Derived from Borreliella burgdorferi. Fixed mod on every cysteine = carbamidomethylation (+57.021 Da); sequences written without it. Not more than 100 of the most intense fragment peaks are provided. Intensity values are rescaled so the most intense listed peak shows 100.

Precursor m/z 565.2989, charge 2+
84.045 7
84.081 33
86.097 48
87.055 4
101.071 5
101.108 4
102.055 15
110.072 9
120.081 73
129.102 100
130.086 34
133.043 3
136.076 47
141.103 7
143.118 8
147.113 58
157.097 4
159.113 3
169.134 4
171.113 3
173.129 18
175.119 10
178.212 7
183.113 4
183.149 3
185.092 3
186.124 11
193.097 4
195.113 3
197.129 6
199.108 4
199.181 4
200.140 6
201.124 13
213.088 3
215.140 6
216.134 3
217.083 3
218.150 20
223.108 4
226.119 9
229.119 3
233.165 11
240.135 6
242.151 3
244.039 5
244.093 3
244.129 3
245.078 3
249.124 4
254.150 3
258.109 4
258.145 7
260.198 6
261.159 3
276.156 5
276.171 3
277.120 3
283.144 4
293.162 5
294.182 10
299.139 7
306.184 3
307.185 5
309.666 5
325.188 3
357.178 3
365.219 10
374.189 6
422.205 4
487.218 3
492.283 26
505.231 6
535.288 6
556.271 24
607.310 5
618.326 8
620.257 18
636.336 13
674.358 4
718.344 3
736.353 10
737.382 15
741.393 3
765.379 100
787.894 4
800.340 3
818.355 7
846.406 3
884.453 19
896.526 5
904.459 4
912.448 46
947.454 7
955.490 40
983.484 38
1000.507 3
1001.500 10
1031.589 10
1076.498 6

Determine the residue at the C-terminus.
Lysine, K.

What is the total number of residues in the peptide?
9 amino acid residues.

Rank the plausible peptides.
KAVKEIY[Phospho]AK, 95%

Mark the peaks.
mz,ion
84.045,imm(E-18)
84.081,imm(K-17)
86.097,imm(L/I)
101.108,a1
102.055,imm(E)
129.102,y1-18
130.086,y1-17
136.076,imm(Y)
147.113,y1
183.113,b2-17
200.140,b2
201.124,y2-17
218.150,y2
884.453,a7
912.448,b7
955.490,a8
983.484,b8
1001.500,y8

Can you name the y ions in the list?
y1, y2 and y8.

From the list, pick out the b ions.
b2, b7 and b8.

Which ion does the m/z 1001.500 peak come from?
The ion y8 gives the peak at m/z 1001.500; it corresponds to the last 8 residues (AVKEIYAK), charge 1+.